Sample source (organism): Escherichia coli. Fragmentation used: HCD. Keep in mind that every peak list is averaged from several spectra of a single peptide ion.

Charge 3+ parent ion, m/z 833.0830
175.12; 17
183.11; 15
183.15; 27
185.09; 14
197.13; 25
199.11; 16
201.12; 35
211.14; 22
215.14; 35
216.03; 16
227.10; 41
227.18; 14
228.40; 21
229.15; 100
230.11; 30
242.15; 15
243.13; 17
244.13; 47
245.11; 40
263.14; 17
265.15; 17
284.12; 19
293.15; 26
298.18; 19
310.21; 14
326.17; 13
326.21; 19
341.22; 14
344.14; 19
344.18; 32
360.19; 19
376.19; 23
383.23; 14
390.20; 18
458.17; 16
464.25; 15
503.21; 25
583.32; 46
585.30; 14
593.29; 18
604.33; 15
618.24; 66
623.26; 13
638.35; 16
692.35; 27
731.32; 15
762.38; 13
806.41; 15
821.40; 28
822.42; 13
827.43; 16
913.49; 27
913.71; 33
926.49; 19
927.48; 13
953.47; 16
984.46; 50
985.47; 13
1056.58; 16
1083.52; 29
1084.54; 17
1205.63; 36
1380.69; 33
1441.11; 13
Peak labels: y1 = 175.12; y4 = 464.25; y5 = 593.29; y6 = 692.35; y7 = 821.40; y8 = 984.46; y9 = 1083.52; y12 = 1380.69; y15++ = 827.43; b4 = 503.21; b5 = 618.24; b6 = 731.32; internal PTV = 298.18; internal DLD = 344.14; y7 isotope = 822.42; y8 isotope = 985.47; y9 isotope = 1084.54
Call: E[-18.0106]YDLDLITTAPTVVYEVETTSR, probability 0.99
Mods: cyclisation to pyroglutamate on E1
Formula: C111H173N25O40
Bond coverage: 12 of 21
Protein match: Elongation factor 4 (lepA, P60785)
Species: Escherichia coli
Order not shown by the fragments: E1-L4, T8-A10, P11-V13, T19-S21